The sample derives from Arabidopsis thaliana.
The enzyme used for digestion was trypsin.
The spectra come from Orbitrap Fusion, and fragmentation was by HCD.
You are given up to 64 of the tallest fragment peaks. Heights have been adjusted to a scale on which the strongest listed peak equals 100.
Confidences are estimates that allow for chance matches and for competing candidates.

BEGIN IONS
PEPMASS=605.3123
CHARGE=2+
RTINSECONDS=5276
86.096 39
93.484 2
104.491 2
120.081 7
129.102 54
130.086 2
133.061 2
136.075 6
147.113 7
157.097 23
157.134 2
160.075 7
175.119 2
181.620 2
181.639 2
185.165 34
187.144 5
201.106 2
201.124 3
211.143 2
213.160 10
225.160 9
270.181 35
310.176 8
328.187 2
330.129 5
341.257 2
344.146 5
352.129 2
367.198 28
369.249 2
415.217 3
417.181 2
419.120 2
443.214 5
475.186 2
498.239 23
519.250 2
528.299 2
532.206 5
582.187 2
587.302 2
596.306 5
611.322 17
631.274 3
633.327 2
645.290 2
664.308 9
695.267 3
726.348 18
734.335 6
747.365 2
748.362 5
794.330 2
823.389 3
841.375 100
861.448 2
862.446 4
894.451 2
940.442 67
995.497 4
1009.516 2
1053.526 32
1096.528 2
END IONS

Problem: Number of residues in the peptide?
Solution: 11 amino acid residues.

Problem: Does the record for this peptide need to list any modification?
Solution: Nope.

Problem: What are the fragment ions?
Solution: {"147.11": "y1", "310.18": "y2", "367.20": "y3", "498.24": "y4", "611.32": "y5", "726.35": "y6", "841.38": "y7", "940.44": "y8", "1053.53": "y9", "157.10": "b2", "270.18": "b3", "369.25": "b4", "130.09": "y1-NH3", "129.10": "a2", "341.26": "a4", "596.31": "precursor-H2O++", "185.17": "internal VL-CO", "213.16": "internal VL", "328.19": "internal LVD", "330.13": "internal VDD", "344.15": "internal DDI", "352.13": "internal MGY", "417.18": "internal DIMG", "443.21": "internal LVDD", "475.19": "internal DDIM", "86.10": "Imm-L/I", "136.08": "Imm-Y"}

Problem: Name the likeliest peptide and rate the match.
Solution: GVLVDDIMGYK, 0.99